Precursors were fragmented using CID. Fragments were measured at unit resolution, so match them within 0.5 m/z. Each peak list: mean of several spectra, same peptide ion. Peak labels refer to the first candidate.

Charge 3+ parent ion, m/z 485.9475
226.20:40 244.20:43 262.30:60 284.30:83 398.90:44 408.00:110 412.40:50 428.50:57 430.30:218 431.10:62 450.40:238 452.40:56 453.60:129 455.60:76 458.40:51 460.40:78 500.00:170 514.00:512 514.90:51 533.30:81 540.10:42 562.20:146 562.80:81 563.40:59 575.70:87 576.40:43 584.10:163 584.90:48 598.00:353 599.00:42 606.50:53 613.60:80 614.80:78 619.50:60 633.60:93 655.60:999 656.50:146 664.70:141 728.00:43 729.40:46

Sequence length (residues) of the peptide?
Number of residues: 13.

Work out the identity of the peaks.
655.60: b12²⁺; 514.00: b9²⁺; 598.00: b11²⁺; 430.30: y4; 408.00: b7²⁺; 562.80: b10²⁺; 431.10: y4 M+1; 262.30: y2; 412.40: y4-H2O; 729.40: y7; 244.20: y2-H2O

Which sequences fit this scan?
TRRELASLVPADK (99%)

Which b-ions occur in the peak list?
b7, b9, b10, b11 and b12.

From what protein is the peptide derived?
Sulfide:quinone oxidoreductase, mitochondrial (hmt2, O94284), residues 99 to 111.

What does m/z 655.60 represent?
Ion: b12²⁺. m/z: 655.60. Corresponds to the first 12 residues (TRRELASLVPAD), charge 2+.

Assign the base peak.
m/z 655.60, ion b12²⁺, the first 12 residues (TRRELASLVPAD), charge 2+.